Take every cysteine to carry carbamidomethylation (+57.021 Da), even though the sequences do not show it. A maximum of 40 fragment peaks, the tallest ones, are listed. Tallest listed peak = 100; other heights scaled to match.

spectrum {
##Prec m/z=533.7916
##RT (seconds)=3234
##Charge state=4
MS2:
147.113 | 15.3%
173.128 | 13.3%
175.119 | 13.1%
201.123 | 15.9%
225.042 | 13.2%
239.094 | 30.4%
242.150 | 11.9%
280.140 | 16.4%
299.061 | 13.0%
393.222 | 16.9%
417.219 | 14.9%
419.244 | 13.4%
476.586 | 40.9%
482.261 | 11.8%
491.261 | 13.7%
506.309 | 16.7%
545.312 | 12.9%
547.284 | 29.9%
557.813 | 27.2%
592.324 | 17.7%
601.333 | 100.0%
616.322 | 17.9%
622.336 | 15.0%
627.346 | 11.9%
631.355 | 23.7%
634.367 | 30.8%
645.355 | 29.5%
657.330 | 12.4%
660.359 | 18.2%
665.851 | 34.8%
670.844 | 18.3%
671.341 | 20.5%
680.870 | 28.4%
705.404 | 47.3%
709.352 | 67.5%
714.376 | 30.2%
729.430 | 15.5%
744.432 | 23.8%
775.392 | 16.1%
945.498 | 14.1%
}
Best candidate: AAHLIAGAPSEGSGALKPELSR
Assignment confidence: almost certain, 99%
Other possibilities: n/a
Mods: none; Source protein: Nucleolar complex protein 3 homolog (NOC3L, Q8WTT2); Location: 708-729
Annotation: 173.128 is int(LS-CO); 175.119 is y1; 201.123 is int(LS); 242.150 is int(IAG); 280.140 is b3; 393.222 is b4; 476.586 is y14³⁺; 506.309 is b5; 557.813 is y11²⁺; 601.333 is y5; 622.336 is y12²⁺; 634.367 is b7; 657.330 is y13-NH3²⁺; 665.851 is y13²⁺; 705.404 is b8; 714.376 is y14²⁺; 729.430 is y6

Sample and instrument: Species: Homo sapiens. Recorded for this sample: strain: NB4; material: cells; medium: RPMI-1640; method: label-free nanoLC-MS/MS, Q Exactive, Top10 HCD. The data were collected using HCD fragmentation.